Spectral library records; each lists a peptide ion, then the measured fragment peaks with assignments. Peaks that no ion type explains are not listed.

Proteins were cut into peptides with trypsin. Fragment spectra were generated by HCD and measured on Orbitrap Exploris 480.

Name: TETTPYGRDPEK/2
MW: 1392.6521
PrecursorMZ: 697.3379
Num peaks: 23
129.10 87 y1-H2O
130.09 83 y1-NH3
147.11 200 y1
203.10 290 a2
227.10 48 int PE
231.10 396 b2
314.14 146 b3-H2O
332.15 134 b3
373.21 492 y3
415.18 165 b4-H2O
481.24 343 y8 2+
531.77 162 y9 2+
582.29 90 y10 2+
589.27 114 int PYGRD
646.80 53 y11 2+
688.33 117 prec-H2O 2+
701.36 71 y6
943.45 53 y8-H2O
961.48 999 y8
1021.46 500 b9
1062.52 162 y9
1163.58 223 y10
1247.54 74 b11
Conf.: high

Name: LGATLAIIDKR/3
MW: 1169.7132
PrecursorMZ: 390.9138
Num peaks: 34
101.07 70 int GA-CO
129.07 63 int GA
143.12 106 a2
157.13 97 int LA-CO
171.11 195 b2
175.12 159 y1
185.13 59 int LA
187.14 206 int TL-CO
212.10 125 int GAT-H2O
215.14 77 int TL
230.11 262 int GAT
268.17 80 int ATL-H2O
286.18 80 int ATL
303.22 687 y2
315.20 59 a4
322.71 61 y5 2+
325.19 125 b4-H2O
343.20 69 b4
357.22 49 int IDK
358.23 83 y6 2+
414.77 141 y7 2+
418.24 189 y3
456.29 52 b5
465.29 142 y8 2+
500.81 62 y9 2+
509.31 65 b6-H2O
520.32 50 y10-H2O 2+
527.32 55 b6
529.32 207 y10 2+
531.33 433 y4
644.41 564 y5
715.45 999 y6
828.53 227 y7
929.58 56 y8
Conf.: high